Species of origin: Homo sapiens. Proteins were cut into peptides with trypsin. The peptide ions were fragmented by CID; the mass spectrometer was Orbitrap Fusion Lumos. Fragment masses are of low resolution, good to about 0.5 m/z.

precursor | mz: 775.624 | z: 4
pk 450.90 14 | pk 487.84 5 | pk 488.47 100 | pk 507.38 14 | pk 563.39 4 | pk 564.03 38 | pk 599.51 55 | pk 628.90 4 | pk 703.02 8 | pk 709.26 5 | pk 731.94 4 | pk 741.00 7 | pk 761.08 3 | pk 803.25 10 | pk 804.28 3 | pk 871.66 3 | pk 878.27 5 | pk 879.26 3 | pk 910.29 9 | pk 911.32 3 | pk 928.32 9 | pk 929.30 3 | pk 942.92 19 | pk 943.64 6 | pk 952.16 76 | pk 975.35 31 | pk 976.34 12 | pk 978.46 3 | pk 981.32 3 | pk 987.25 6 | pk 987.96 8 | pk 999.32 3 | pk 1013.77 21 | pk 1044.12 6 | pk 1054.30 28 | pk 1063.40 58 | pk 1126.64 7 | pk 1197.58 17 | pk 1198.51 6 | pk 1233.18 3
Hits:
1. (tmt)-AGSNEDPILAPSGT(ph)PPPTIPPDETFGGR, probability 0.70
2. (tmt)-AGSNEDPILAPS(ph)GTPPPTIPPDETFGGR, probability 0.15
Species: Homo sapiens; Neutral mass: 3098.467 Da
Identified fragments (first sequence):
450.90 → b7++
488.47 → y9++
507.38 → b8++
564.03 → b9++
599.51 → b10++
731.94 → y14-H2O++
741.00 → y14++
803.25 → b6
804.28 → b6 M+1
878.27 → y8
879.26 → y8 M+1
942.92 → y18-H2O++
952.16 → y18++
975.35 → y9
976.34 → y9 M+1
978.46 → y19-H2O++
987.25 → y19++
1013.77 → b19-H3PO4++ or b8
1044.12 → y20++
1054.30 → b19-H2O++
1063.40 → b19++
1126.64 → b9
1197.58 → b10
1198.51 → b10 M+1
1233.18 → b23-H3PO4++